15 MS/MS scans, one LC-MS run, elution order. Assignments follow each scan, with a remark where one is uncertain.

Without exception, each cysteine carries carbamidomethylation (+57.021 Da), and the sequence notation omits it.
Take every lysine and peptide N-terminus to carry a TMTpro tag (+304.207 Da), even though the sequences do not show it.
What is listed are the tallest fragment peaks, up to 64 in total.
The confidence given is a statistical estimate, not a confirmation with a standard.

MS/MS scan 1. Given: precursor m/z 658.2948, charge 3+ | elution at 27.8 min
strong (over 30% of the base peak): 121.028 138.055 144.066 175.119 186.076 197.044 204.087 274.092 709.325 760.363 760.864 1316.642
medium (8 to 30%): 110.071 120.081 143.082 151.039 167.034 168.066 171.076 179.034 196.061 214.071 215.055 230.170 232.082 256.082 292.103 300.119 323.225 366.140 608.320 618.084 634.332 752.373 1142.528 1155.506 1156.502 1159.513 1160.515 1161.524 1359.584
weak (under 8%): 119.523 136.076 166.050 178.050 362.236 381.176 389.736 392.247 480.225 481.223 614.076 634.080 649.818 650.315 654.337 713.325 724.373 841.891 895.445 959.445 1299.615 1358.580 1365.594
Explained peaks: 175.119 -> y1, 709.325 -> y6, 392.247 -> b1, 608.320 -> b3, 752.373 -> b5, 1142.528 -> b8, 138.055 -> oxonium HexNAc fragment, 144.066 -> oxonium HexNAc fragment, 168.066 -> oxonium HexNAc-2H2O, 186.076 -> oxonium HexNAc-H2O, 204.087 -> oxonium HexNAc, 274.092 -> oxonium NeuAc-H2O, 292.103 -> oxonium NeuAc, 366.140 -> oxonium HexHexNAc, 760.363 -> Y1++, 1316.642 -> Y0, 120.081 -> Imm-F, 760.864 -> Y1++ iso1
ID: STDGSFQDR + O-linked sugar of composition HexNAc1Hex1NeuAc1 (+656.228 Da) (site open)
Est. probability: 90%
Runners-up: none

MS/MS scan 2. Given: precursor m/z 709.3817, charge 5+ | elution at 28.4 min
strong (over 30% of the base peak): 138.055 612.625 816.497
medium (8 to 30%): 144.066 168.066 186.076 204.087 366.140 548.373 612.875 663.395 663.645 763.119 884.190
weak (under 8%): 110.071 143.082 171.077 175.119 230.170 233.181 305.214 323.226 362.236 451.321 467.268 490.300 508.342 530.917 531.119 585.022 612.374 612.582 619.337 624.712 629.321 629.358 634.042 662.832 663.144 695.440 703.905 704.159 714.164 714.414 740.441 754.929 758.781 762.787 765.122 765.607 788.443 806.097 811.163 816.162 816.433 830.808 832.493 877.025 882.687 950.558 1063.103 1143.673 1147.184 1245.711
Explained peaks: 451.321 -> y1, 548.373 -> y2, 695.440 -> y3, 832.493 -> y4, 877.025 -> b7++, 585.022 -> b7+++, 950.558 -> b8++, 634.042 -> b8+++, 138.055 -> oxonium HexNAc fragment, 144.066 -> oxonium HexNAc fragment, 168.066 -> oxonium HexNAc-2H2O, 186.076 -> oxonium HexNAc-H2O, 204.087 -> oxonium HexNAc, 366.140 -> oxonium HexHexNAc, 490.300 -> Y0^5, 530.917 -> Y1^5, 612.625 -> Y0++++, 663.395 -> Y1++++, 816.497 -> Y0+++, 884.190 -> Y1+++, 110.071 -> Imm-H, 305.214 -> whole tag, 531.119 -> Y1^5 iso1, 612.875 -> Y0++++ iso1, 663.645 -> Y1++++ iso1
ID: KEESTKHFPK + O-linked sugar of composition HexNAc3Hex3 (+1095.397 Da) (site open)
Est. probability: 90%
Runners-up: none

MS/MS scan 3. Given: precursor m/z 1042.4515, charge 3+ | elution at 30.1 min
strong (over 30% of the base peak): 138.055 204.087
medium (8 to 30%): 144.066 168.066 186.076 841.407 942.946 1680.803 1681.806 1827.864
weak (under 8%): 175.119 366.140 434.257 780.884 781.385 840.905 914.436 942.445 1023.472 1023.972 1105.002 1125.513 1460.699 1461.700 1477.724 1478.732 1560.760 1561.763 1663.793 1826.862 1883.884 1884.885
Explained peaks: 175.119 -> y1, 434.257 -> b1, 138.055 -> oxonium HexNAc fragment, 144.066 -> oxonium HexNAc fragment, 168.066 -> oxonium HexNAc-2H2O, 186.076 -> oxonium HexNAc-H2O, 204.087 -> oxonium HexNAc, 366.140 -> oxonium HexHexNAc, 840.905 -> Y1++, 942.445 -> Y2++, 1023.472 -> Y3++, 1477.724 -> Y0, 1680.803 -> Y1, 1826.862 -> Y1+Fuc, 1883.884 -> Y2, 841.407 -> Y1++ iso1, 942.946 -> Y2++ iso1, 1478.732 -> Y0 iso1, 1681.806 -> Y1 iso1, 1827.864 -> Y1+Fuc iso1, 1884.885 -> Y2 iso1
ID: EEQFN(HexNAc5Hex3Fuc1)STYR
Est. probability: 90%
Runners-up: none
Chemical formula: C122[13C]7H202N20[15N]2O66; Precursor mass error: +0.8 ppm; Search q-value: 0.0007

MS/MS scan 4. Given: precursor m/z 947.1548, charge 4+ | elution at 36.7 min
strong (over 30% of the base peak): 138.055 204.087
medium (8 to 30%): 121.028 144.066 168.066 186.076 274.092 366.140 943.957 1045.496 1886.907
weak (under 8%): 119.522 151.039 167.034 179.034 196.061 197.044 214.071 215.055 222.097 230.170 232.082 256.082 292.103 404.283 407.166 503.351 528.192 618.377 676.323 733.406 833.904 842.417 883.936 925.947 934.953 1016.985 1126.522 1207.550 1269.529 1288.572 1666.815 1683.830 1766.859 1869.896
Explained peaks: 404.283 -> b1, 503.351 -> b2, 618.377 -> b3, 733.406 -> b4, 138.055 -> oxonium HexNAc fragment, 144.066 -> oxonium HexNAc fragment, 168.066 -> oxonium HexNAc-2H2O, 186.076 -> oxonium HexNAc-H2O, 204.087 -> oxonium HexNAc, 274.092 -> oxonium NeuAc-H2O, 292.103 -> oxonium NeuAc, 366.140 -> oxonium HexHexNAc, 528.192 -> oxonium Hex2HexNAc, 842.417 -> Y0++, 943.957 -> Y1++, 1016.985 -> Y1+Fuc++, 1045.496 -> Y2++, 1126.522 -> Y3++, 1207.550 -> Y4++, 1288.572 -> Y5++, 1683.830 -> Y0, 1886.907 -> Y1
ID: VVDDVSN(HexNAc5Hex4Fuc1NeuAc1)QTSCR isolated at M+1
Est. probability: 90%
Runners-up: none
Chemical formula: C142[13C]7H247N25[15N]2O83S; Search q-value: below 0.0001

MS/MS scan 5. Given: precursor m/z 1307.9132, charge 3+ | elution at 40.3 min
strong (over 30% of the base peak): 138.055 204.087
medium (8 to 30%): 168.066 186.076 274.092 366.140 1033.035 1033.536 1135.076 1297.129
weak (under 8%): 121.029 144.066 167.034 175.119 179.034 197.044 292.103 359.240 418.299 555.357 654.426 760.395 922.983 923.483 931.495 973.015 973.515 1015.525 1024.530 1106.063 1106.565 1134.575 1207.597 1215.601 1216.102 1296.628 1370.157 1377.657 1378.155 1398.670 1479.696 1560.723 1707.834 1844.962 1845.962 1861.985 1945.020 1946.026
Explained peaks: 175.119 -> y1, 359.240 -> y3, 760.395 -> y8, 418.299 -> b1, 555.357 -> b2, 654.426 -> b3, 138.055 -> oxonium HexNAc fragment, 144.066 -> oxonium HexNAc fragment, 168.066 -> oxonium HexNAc-2H2O, 186.076 -> oxonium HexNAc-H2O, 204.087 -> oxonium HexNAc, 274.092 -> oxonium NeuAc-H2O, 292.103 -> oxonium NeuAc, 366.140 -> oxonium HexHexNAc, 931.495 -> Y0++, 1033.035 -> Y1++, 1106.063 -> Y1+Fuc++, 1134.575 -> Y2++, 1207.597 -> Y2+Fuc++, 1215.601 -> Y3++, 1296.628 -> Y4++, 1377.657 -> Y5++, 1861.985 -> Y0, 1033.536 -> Y1++ iso1, 1106.565 -> Y1+Fuc++ iso1, 1135.076 -> Y2++ iso1, 1216.102 -> Y3++ iso1, 1297.129 -> Y4++ iso1, 1378.155 -> Y5++ iso1
ID: LHVGNYN(HexNAc4Hex5Fuc1NeuAc1)GTAGDALR
Est. probability: 90%
Runners-up: none
Chemical formula: C153[13C]7H258N28[15N]2O82; Precursor mass error: +1.6 ppm; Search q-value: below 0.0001

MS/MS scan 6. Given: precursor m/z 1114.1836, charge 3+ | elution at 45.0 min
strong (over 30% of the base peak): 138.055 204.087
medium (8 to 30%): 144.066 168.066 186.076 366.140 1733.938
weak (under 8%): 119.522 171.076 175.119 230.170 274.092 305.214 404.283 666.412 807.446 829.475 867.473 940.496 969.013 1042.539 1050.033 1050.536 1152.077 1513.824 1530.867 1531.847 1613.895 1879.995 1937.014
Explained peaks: 175.119 -> y1, 404.283 -> b1, 666.412 -> b3, 829.475 -> b4, 138.055 -> oxonium HexNAc fragment, 144.066 -> oxonium HexNAc fragment, 168.066 -> oxonium HexNAc-2H2O, 186.076 -> oxonium HexNAc-H2O, 204.087 -> oxonium HexNAc, 366.140 -> oxonium HexHexNAc, 867.473 -> Y1++, 940.496 -> Y1+Fuc++, 969.013 -> Y2++, 1050.033 -> Y3++, 1530.867 -> Y0, 1733.938 -> Y1, 1879.995 -> Y1+Fuc, 1937.014 -> Y2, 305.214 -> whole tag, 1050.536 -> Y3++ iso1
ID: VYVYALN(HexNAc5Hex4Fuc1)QTR
Est. probability: 90%
Runners-up: none
Chemical formula: C134[13C]7H227N21[15N]2O68; Precursor mass error: +3.1 ppm; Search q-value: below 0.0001

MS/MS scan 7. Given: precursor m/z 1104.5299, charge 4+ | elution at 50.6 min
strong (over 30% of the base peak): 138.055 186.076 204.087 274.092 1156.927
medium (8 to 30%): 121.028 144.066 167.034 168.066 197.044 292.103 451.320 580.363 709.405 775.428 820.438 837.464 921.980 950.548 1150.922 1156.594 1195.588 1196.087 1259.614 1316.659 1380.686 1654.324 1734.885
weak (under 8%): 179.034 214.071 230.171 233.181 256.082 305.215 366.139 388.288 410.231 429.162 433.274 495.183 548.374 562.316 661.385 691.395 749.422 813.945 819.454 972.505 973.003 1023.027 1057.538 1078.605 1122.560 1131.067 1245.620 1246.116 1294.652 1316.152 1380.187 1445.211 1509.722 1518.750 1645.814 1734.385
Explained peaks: 451.320 -> y1, 580.363 -> y2, 709.405 -> y3, 837.464 -> y4, 950.548 -> y5, 1078.605 -> y6, 433.274 -> b1, 562.316 -> b2, 661.385 -> b3, 775.428 -> b4, 749.422 -> b10++, 813.945 -> b11++, 921.980 -> b13++, 972.505 -> b14++, 1023.027 -> b15++, 1131.067 -> b17++, 1195.588 -> b18++, 1259.614 -> b19++, 1316.152 -> b20++, 1380.187 -> b21++, 691.395 -> y3-H2O, 819.454 -> y4-H2O, 820.438 -> y4-NH3, 410.231 -> y4-H2O++, 1445.211 -> y22-NH3++, 1057.538 -> b16-H2O++, 1122.560 -> b17-NH3++, 138.055 -> oxonium HexNAc fragment, 144.066 -> oxonium HexNAc fragment, 168.066 -> oxonium HexNAc-2H2O, 186.076 -> oxonium HexNAc-H2O, 204.087 -> oxonium HexNAc, 274.092 -> oxonium NeuAc-H2O, 292.103 -> oxonium NeuAc, 366.139 -> oxonium HexHexNAc, 1156.594 -> Y0+++, 1734.385 -> Y0++, 305.215 -> whole tag, 973.003 -> b14++ iso1, 1196.087 -> b18++ iso1, 1316.659 -> b20++ iso1, 1380.686 -> b21++ iso1, 1734.885 -> Y0++ iso1
ID: QEVNPVRQEIESETTSEEQIQEEK and O-linked sugar of composition HexNAc1Hex1NeuAc2 (+947.323 Da), position not fixed by the fragments
Est. probability: 90%
Runners-up: none

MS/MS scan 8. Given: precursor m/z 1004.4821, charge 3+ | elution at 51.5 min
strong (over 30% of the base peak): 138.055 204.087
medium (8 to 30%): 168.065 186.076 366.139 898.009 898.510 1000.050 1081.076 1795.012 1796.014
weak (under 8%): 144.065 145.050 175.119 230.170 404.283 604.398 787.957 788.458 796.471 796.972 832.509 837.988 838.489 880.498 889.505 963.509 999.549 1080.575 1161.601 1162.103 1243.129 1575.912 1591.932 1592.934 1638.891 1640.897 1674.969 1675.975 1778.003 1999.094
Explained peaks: 175.119 -> y1, 404.283 -> b1, 604.398 -> b3, 832.509 -> b5, 138.055 -> oxonium HexNAc fragment, 144.065 -> oxonium HexNAc fragment, 168.065 -> oxonium HexNAc-2H2O, 186.076 -> oxonium HexNAc-H2O, 204.087 -> oxonium HexNAc, 366.139 -> oxonium HexHexNAc, 796.471 -> Y0++, 898.009 -> Y1++, 999.549 -> Y2++, 1080.575 -> Y3++, 1161.601 -> Y4++, 1591.932 -> Y0, 1795.012 -> Y1, 796.972 -> Y0++ iso1, 898.510 -> Y1++ iso1, 1000.050 -> Y2++ iso1, 1592.934 -> Y0 iso1, 1796.014 -> Y1 iso1
ID: VSLLDN(HexNAc3Hex5)GTLTVR
Est. probability: 90%
Runners-up: none
Chemical formula: C117[13C]7H212N20[15N]2O62; Precursor mass error: -1.4 ppm; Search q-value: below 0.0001

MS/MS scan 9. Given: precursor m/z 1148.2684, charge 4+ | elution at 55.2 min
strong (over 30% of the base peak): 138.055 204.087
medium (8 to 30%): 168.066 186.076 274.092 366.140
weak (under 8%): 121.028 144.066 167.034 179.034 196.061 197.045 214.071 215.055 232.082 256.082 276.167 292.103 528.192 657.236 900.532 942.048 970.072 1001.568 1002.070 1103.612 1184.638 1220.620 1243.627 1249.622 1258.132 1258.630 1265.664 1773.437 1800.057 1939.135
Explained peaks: -
ID: no confident match

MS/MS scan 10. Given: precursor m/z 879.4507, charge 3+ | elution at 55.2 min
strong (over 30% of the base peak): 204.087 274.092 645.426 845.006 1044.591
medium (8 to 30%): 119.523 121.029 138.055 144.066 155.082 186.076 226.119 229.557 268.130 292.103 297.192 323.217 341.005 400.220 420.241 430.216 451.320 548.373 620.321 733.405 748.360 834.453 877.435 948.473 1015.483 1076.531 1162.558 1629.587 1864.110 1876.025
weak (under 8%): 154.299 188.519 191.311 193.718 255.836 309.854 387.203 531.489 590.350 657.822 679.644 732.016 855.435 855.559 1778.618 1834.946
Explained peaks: 451.320 -> y1, 548.373 -> y2, 645.426 -> y3, 323.217 -> y3++, 855.559 -> y5, 420.241 -> b1, 620.321 -> b3, 733.405 -> b4, 834.453 -> b5, 1044.591 -> b7, 138.055 -> oxonium HexNAc fragment, 144.066 -> oxonium HexNAc fragment, 186.076 -> oxonium HexNAc-H2O, 204.087 -> oxonium HexNAc, 274.092 -> oxonium NeuAc-H2O, 292.103 -> oxonium NeuAc, 845.006 -> Y0++
ID: DEAIT(O-HexNAc1Hex1NeuAc2)PLPPK
Est. probability: 90%
Runners-up: none
Chemical formula: C101[13C]14H188N16[15N]4O48; Precursor mass error: +2.5 ppm; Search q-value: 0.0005

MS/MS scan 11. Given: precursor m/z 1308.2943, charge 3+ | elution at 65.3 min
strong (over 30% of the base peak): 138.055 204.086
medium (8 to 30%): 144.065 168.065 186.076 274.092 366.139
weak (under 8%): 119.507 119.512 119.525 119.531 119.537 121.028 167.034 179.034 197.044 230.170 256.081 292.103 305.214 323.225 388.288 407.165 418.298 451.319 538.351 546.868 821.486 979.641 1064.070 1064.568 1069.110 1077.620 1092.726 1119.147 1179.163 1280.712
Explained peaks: -
ID: not identified

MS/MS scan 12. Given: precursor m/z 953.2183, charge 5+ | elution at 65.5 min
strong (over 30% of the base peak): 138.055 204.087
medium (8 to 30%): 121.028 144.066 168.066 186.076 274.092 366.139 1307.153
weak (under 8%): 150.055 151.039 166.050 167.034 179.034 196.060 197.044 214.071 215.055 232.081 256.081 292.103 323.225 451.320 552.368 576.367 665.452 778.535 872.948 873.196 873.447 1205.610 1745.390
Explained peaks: 451.320 -> y1, 552.368 -> y2, 665.452 -> y3, 778.535 -> y4, 576.367 -> b3, 138.055 -> oxonium HexNAc fragment, 144.066 -> oxonium HexNAc fragment, 168.066 -> oxonium HexNAc-2H2O, 186.076 -> oxonium HexNAc-H2O, 204.087 -> oxonium HexNAc, 274.092 -> oxonium NeuAc-H2O, 292.103 -> oxonium NeuAc, 366.139 -> oxonium HexHexNAc, 1205.610 -> Y0++, 1307.153 -> Y1++
ID: TAVNCSSDFDACLITK, glycosylated (about 2352 Da of glycan, composition uncertain)
Est. probability: 90%
Runners-up: none

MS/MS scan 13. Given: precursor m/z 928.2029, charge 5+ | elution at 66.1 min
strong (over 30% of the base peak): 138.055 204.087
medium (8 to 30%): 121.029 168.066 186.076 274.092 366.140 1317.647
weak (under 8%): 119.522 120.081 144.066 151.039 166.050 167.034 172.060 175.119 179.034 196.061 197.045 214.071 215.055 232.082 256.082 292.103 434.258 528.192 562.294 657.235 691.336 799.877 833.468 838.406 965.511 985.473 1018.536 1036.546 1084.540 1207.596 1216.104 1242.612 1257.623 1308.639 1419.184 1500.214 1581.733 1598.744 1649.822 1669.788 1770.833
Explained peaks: 175.119 -> y1, 562.294 -> y5, 691.336 -> y6, 838.406 -> y7, 985.473 -> y8, 1084.540 -> y9, 1242.612 -> y11, 1598.744 -> y15, 799.877 -> y15++, 1669.788 -> y16, 1770.833 -> y17, 434.258 -> b1, 833.468 -> b5, 138.055 -> oxonium HexNAc fragment, 144.066 -> oxonium HexNAc fragment, 168.066 -> oxonium HexNAc-2H2O, 186.076 -> oxonium HexNAc-H2O, 204.087 -> oxonium HexNAc, 274.092 -> oxonium NeuAc-H2O, 292.103 -> oxonium NeuAc, 366.140 -> oxonium HexHexNAc, 528.192 -> oxonium Hex2HexNAc, 657.235 -> oxonium HexHexNAcNeuAc, 1216.104 -> Y0++, 1317.647 -> Y1++, 1419.184 -> Y2++, 1500.214 -> Y3++, 120.081 -> Imm-F
ID: EN(HexNAc4Hex5NeuAc2)LTAPGSDSAVFFEQGTTR isolated at M+1
Est. probability: 90%
Runners-up: none
Chemical formula: C183[13C]7H300N32[15N]2O98; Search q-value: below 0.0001

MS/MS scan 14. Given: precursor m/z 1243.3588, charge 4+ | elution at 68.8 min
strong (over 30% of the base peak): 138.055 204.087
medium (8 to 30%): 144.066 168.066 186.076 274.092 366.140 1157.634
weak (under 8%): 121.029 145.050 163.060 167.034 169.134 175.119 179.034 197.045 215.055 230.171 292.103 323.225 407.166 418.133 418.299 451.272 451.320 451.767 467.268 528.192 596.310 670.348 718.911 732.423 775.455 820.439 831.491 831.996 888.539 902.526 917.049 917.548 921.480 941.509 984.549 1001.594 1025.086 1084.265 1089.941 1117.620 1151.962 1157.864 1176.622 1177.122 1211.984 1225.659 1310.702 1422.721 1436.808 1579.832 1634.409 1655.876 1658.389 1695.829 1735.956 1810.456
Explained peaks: 175.119 -> y1, 820.439 -> y7, 921.480 -> y8, 418.299 -> b1, 1436.808 -> b10, 718.911 -> b10++, 775.455 -> b11++, 831.996 -> b12++, 888.539 -> b13++, 917.049 -> b14++, 1025.086 -> b16++, 1117.620 -> b18++, 941.509 -> b23+++, 138.055 -> oxonium HexNAc fragment, 144.066 -> oxonium HexNAc fragment, 168.066 -> oxonium HexNAc-2H2O, 186.076 -> oxonium HexNAc-H2O, 204.087 -> oxonium HexNAc, 366.140 -> oxonium HexHexNAc, 528.192 -> oxonium Hex2HexNAc, 1089.941 -> Y0+++, 1157.634 -> Y1+++, 1634.409 -> Y0++, 1735.956 -> Y1++, 917.548 -> b14++ iso1
ID: LSLHRPALEDLLLGSEANLTCTLTGLR plus an N-glycan near 1703 Da; its composition is open
Est. probability: 90%
Runners-up: none

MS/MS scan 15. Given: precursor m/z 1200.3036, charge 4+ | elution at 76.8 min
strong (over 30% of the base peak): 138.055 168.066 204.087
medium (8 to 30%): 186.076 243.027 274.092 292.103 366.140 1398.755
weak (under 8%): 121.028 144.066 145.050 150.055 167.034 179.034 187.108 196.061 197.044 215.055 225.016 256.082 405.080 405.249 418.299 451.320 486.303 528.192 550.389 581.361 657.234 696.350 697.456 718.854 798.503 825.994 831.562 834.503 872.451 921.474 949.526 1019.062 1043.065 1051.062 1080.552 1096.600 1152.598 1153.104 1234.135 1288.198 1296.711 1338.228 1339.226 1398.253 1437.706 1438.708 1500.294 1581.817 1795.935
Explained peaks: 451.320 -> y1, 550.389 -> y2, 697.456 -> y3, 798.503 -> y4, 418.299 -> b1, 581.361 -> b2, 834.503 -> b5, 949.526 -> b6, 1096.600 -> b7, 1581.817 -> b12, 138.055 -> oxonium HexNAc fragment, 144.066 -> oxonium HexNAc fragment, 168.066 -> oxonium HexNAc-2H2O, 186.076 -> oxonium HexNAc-H2O, 204.087 -> oxonium HexNAc, 274.092 -> oxonium NeuAc-H2O, 292.103 -> oxonium NeuAc, 366.140 -> oxonium HexHexNAc, 528.192 -> oxonium Hex2HexNAc, 657.234 -> oxonium HexHexNAcNeuAc, 1296.711 -> Y0++, 1398.253 -> Y1++, 1398.755 -> Y1++ iso1
ID: IYPGVDFGGEELN(HexNAc4Hex5NeuAc2)VTFVK isolated at M+1
Est. probability: 90%
Runners-up: none
Chemical formula: C193[13C]14H324N28[15N]4O95; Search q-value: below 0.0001

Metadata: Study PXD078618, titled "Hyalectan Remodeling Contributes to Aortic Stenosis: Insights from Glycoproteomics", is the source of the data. Origin (species): Homo sapiens. Glycoproteomic profiling of human aortic valve leaflets to study extracellular matrix and proteoglycan (hyalectan) remodeling in calcific aortic valve disease. Control valves from transplant donors were compared with noncalcified and calcified regions of diseased valves, multiplexed by TMTpro labelling with a pooled reference channel. Guanidine HCl extracts of valve leaflets; reduction, alkylation, trypsin/LysC digestion, C18 cleanup, TMTpro 16plex labelling, HILIC-Z glycopeptide enrichment into 16 fractions; nanoLC C18 on Orbitrap Ascend with HCD-alt-EThcD. Sample conditions: material: aortic valve leaflet; extract: guanidine HCl extract, glycopeptide enriched (HILIC-Z); multiplexed groups: control valve, noncalcified and calcified regions of diseased valve, pooled reference. Protein cleavage by trypsin. Fragmentation was carried out by HCD, with Orbitrap Ascend as the instrument.